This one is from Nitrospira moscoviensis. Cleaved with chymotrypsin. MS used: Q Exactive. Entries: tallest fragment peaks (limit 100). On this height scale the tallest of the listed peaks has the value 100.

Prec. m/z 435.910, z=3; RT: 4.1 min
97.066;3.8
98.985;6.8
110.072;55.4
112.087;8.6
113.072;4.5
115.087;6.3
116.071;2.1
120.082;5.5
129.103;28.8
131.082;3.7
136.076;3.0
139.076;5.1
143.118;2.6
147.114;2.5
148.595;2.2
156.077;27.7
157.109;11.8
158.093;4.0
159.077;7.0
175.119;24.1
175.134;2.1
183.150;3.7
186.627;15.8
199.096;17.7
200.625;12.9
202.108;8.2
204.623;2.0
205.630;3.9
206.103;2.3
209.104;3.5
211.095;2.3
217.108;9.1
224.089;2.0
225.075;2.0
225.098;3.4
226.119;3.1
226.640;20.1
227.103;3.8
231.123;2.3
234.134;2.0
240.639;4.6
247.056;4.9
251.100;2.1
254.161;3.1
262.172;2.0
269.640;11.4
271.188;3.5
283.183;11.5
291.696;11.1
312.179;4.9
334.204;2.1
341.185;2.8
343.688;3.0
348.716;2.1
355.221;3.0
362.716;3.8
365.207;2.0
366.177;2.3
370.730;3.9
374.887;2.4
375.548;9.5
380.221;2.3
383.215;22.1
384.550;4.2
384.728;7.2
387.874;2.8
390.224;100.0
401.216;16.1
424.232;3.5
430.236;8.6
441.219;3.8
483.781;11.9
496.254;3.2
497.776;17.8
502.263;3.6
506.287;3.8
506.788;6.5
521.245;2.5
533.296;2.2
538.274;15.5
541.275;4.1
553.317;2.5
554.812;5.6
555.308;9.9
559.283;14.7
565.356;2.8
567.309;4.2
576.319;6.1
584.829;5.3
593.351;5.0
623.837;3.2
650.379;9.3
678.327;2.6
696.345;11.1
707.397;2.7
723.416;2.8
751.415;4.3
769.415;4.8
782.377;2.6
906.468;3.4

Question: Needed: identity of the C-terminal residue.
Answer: Histidine, i.e. H.

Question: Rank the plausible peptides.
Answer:
1) RRSPIGTPERH | 99%

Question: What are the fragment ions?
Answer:
immonium H 110.072
immonium R-NH3 112.087
b2-NH3++ 148.595
y1 156.077
b2++ 157.109
b3++ 200.625
b4-NH3++ 240.639
y4++ 269.640
y2 312.179
b6++ 334.204
b3-NH3 383.215
b7++ 384.728
parent-NH3+++ 430.236
y3 441.219
b9++ 497.776
y4-NH3 521.245
y4 538.274
b10-NH3++ 567.309
b5-NH3 593.351
b6-NH3 650.379
y6-H2O 678.327
y6 696.345
b7-NH3 751.415

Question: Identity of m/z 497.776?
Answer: The ion b9++ accounts for m/z 497.776: the first 9 residues (RRSPIGTPE), charge 2+.

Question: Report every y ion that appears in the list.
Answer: y1, y2, y3, y4 and y6.

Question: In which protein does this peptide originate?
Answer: 50S ribosomal protein L30 (rpmD, A0A0K2GAL7), residues 22 to 32.